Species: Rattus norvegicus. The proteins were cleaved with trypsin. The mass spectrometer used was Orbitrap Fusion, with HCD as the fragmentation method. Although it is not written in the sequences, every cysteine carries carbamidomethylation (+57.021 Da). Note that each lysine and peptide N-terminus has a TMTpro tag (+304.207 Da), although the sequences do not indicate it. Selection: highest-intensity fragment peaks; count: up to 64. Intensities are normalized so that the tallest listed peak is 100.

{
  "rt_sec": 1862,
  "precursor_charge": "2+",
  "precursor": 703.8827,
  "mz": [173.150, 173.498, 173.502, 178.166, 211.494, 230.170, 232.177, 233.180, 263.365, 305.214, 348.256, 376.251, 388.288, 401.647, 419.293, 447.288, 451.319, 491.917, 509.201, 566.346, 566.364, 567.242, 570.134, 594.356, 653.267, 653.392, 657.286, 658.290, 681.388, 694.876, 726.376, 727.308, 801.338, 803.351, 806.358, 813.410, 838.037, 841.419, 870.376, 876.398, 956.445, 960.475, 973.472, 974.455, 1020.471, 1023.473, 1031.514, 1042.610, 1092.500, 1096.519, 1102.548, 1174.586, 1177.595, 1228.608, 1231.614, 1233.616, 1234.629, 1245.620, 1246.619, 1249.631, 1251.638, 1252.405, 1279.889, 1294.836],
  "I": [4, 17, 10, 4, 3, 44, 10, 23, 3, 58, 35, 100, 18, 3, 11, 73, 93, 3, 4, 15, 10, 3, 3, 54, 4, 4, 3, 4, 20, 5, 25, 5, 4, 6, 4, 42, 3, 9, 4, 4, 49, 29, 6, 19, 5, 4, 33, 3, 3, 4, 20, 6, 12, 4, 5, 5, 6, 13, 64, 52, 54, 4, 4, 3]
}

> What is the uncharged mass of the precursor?
Mass (neutral) 1405.751 Da, computed as (m/z − 1.00728) × 2.

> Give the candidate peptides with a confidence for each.
AAFSCDK
Chance of being right: 99%

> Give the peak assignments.
451.319	y1
566.346	y2
726.376	y3
813.410	y4
960.475	y5
1031.514	y6
376.251	b1
447.288	b2
594.356	b3
681.388	b4
841.419	b5
956.445	b6
348.256	a1
419.293	a2
566.364	a3
653.392	a4
694.876	precursor-H2O^2+
305.214	intact tag

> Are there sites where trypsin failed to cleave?
Zero.

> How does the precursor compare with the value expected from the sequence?
From the calculated m/z, 703.8833, an error of -0.9 ppm follows.

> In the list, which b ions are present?
b1, b2, b3, b4, b5 and b6.